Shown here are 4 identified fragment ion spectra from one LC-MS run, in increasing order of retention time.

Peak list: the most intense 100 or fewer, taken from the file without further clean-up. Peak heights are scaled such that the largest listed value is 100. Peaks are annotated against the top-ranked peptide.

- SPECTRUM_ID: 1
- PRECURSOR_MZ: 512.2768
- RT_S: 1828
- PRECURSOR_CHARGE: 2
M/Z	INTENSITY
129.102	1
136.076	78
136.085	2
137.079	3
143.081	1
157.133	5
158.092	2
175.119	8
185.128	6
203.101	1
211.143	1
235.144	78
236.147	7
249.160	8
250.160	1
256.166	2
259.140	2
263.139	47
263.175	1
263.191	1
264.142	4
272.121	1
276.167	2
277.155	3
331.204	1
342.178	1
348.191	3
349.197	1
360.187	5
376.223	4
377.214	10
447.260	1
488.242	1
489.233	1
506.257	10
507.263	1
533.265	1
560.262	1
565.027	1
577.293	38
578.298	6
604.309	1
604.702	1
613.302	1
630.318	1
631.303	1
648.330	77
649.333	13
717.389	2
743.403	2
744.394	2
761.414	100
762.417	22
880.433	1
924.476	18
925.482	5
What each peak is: y1 (175.119) | y2 (276.167) | y3 (377.214) | y4 (506.257) | y5 (577.293) | y6 (648.330) | y7 (761.414) | y8 (924.476) | b2 (263.139) | b3 (376.223) | b4 (447.260) | y1-NH3 (158.092) | y2-NH3 (259.140) | y3-NH3 (360.187) | y4-H2O (488.242) | y4-NH3 (489.233) | y5-NH3 (560.262) | y6-H2O (630.318) | y6-NH3 (631.303) | y7-H2O (743.403) | y7-NH3 (744.394) | a2 (235.144) | AA internal (143.081) | LA-CO internal (157.133) | LA internal (185.128) | TT internal (203.101) | YL-CO internal (249.160) | LAA internal (256.166) | YL internal (277.155) | YLA internal (348.191) | immonium Y (136.076) | immonium Y isotope (137.079) | a2 isotope (236.147) | b2 isotope (264.142) | YLA internal isotope (349.197) | y4 isotope (507.263) | y5 isotope (578.298) | y6 isotope (649.333) | y7 isotope (762.417) | y8 isotope (925.482)
Likeliest peptide: VYLAAETTR
Estimated confidence: 0.99

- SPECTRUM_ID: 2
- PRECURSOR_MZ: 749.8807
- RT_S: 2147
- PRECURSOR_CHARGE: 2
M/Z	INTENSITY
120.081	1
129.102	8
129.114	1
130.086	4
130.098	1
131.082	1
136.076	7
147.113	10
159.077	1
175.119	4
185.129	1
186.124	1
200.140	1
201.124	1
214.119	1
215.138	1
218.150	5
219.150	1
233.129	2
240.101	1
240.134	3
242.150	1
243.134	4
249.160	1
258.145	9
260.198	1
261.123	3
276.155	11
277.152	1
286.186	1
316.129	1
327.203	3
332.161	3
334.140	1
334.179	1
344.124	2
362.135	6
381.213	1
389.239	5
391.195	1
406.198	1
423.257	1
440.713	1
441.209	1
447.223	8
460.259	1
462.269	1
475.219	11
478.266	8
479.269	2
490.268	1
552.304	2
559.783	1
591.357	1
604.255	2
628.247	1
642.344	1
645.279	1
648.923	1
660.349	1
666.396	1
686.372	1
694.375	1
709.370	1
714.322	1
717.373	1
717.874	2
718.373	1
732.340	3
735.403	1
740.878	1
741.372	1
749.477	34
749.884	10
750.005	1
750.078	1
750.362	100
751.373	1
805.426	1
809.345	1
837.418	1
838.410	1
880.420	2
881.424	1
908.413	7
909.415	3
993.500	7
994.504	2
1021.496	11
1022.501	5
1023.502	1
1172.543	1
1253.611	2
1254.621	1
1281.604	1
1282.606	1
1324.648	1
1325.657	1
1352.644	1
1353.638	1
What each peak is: y1 (147.113) | y2 (218.150) | y3 (381.213) | y4 (478.266) | y5 (591.357) | b7 (809.345) | b8 (908.413) | b9 (1021.496) | b10^2+ (559.783) | b11 (1281.604) | b12 (1352.644) | y1-H2O (129.102) | y1-NH3 (130.086) | y2-H2O (200.140) | y2-NH3 (201.124) | y4-H2O (460.259) | a8 (880.420) | a9 (993.500) | a11 (1253.611) | a12 (1324.648) | precursor-H2O^2+ (740.878) | precursor-NH3^2+ (741.372) | precursor^2+ (749.884) | PYA internal (332.161) | immonium R (129.114) | immonium Y (136.076) | y4 isotope (479.269) | a8 isotope (881.424) | b8 isotope (909.415) | a9 isotope (994.504) | b9 isotope (1022.501) | b9 2nd isotope (1023.502) | a11 isotope (1254.621) | b11 isotope (1282.606) | a12 isotope (1325.657) | b12 isotope (1353.638)
Likeliest peptide: SERYESGVIPYAK
Estimated confidence: 0.99

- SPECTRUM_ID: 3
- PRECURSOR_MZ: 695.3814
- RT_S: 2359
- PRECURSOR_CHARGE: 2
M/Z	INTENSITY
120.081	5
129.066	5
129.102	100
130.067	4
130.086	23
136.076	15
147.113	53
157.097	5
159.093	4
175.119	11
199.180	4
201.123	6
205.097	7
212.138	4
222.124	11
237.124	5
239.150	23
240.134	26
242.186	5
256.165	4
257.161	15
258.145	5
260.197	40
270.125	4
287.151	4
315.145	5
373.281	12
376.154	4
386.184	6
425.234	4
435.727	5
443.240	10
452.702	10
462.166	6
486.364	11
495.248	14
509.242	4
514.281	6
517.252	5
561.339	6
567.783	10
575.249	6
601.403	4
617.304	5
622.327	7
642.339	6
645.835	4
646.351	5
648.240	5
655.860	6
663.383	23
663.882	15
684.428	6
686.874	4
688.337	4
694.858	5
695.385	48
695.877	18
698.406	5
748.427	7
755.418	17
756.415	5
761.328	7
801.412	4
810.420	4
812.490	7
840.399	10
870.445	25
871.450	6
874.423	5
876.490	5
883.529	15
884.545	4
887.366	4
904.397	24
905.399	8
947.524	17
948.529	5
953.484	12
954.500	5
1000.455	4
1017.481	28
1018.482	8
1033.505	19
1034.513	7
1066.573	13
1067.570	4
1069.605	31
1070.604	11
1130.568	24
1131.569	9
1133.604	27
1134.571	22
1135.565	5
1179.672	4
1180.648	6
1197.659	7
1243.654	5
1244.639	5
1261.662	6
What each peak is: y1 (147.113) | y2 (260.197) | y3 (373.281) | y4 (486.364) | y6 (748.427) | y7 (876.490) | y8 (947.524) | y9 (1133.604) | y10 (1261.662) | b2 (257.161) | b3 (443.240) | b4 (514.281) | b5 (642.339) | b7 (904.397) | b7^2+ (452.702) | b8 (1017.481) | b8^2+ (509.242) | b9 (1130.568) | b10 (1243.654) | b10^2+ (622.327) | y1-H2O (129.102) | y1-NH3 (130.086) | y2-H2O (242.186) | y6-CH4SO (684.428) | y7-CH4SO (812.490) | y8-CH4SO (883.529) | y9-CH4SO (1069.605) | y10-CH4SO (1197.659) | y10-NH3 (1244.639) | b2-H2O (239.150) | b2-NH3 (240.134) | b3-H2O (425.234) | b6-H2O^2+ (386.184) | b7-CH4SO (840.399) | b7-NH3 (887.366) | b8-CH4SO (953.484) | b8-NH3 (1000.455) | b9-CH4SO (1066.573) | precursor-CH4SO^2+ (663.383) | precursor-NH3^2+ (686.874) | precursor^2+ (695.385) | QW-CO internal (287.151) | QW internal (315.145) | M[Oxidation]DI internal (376.154) | AQM[Oxidation]D internal (462.166) | immonium W (159.093) | precursor-CH4SO^2+ isotope (663.882) | b7 isotope (905.399) | y8 isotope (948.529) | b8 isotope (1018.482) | b9-CH4SO isotope (1067.570) | y9-CH4SO isotope (1070.604) | b9 isotope (1131.569)
Likeliest peptide: KQWAQM[Oxidation]DIIIK
Estimated confidence: 0.99

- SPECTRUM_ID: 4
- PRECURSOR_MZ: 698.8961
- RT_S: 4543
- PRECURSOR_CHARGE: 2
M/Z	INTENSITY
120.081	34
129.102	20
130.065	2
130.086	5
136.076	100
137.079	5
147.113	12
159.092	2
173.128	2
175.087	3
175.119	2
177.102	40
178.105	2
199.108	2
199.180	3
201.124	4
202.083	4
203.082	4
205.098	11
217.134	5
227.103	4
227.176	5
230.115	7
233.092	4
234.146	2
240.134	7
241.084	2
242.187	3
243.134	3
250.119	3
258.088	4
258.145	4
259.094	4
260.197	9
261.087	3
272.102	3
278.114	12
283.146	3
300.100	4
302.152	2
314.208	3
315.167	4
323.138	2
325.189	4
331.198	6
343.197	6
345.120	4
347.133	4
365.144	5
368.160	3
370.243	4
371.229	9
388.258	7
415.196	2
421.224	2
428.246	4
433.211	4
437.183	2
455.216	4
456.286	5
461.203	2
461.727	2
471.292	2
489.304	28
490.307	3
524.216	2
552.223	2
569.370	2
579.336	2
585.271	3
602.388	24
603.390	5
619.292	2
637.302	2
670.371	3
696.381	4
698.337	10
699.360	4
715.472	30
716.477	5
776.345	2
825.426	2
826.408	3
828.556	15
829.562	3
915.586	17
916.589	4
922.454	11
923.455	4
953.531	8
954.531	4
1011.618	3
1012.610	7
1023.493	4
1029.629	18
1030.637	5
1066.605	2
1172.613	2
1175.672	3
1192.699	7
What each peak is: y1 (147.113) | y2 (260.197) | y3 (388.258) | y4 (489.304) | y5 (602.388) | y6 (715.472) | y7 (828.556) | y8 (915.586) | y9 (1029.629) | y10 (1192.699) | b2 (205.098) | b3 (368.160) | y1-H2O (129.102) | y1-NH3 (130.086) | y2-H2O (242.187) | y3-H2O (370.243) | y3-NH3 (371.229) | y4-H2O (471.292) | y9-H2O (1011.618) | y9-NH3 (1012.610) | y10-NH3 (1175.672) | a2 (177.102) | SL-CO internal (173.128) | LL-CO internal (199.180) | SL internal (201.124) | NS internal (202.083) | LL internal (227.176) | TQ internal (230.115) | YN-CO internal (250.119) | YN internal (278.114) | SLL internal (314.208) | NSL internal (315.167) | LTQ-H2O internal (325.189) | LTQ internal (343.197) | YNS-H2O internal (347.133) | YNS internal (365.144) | immonium F (120.081) | immonium Y (136.076) | immonium Y isotope (137.079) | a2 isotope (178.105) | y4 isotope (490.307) | y5 isotope (603.390) | y6 isotope (716.477) | y7 isotope (829.562) | y8 isotope (916.589) | y9 isotope (1030.637)
Likeliest peptide: GFYNSLLLTQLK
Estimated confidence: 0.99

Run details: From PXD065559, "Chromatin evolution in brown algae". The study surveys histone post-translational modifications across brown algae and an outgroup to trace chromatin evolution. Histones from fertile gametophytes of several species were profiled by mass spectrometry to identify modifications, alongside ChIP-seq and RNA-seq. Recorded for this sample: organism: Undaria pinnatifida; medium: Provasoli enriched seawater; extract: acid-extracted histones, in-gel trypsin digest; method: Orbitrap Astral, data-dependent acquisition. Digested with trypsin. MS2 fragmentation method: HCD.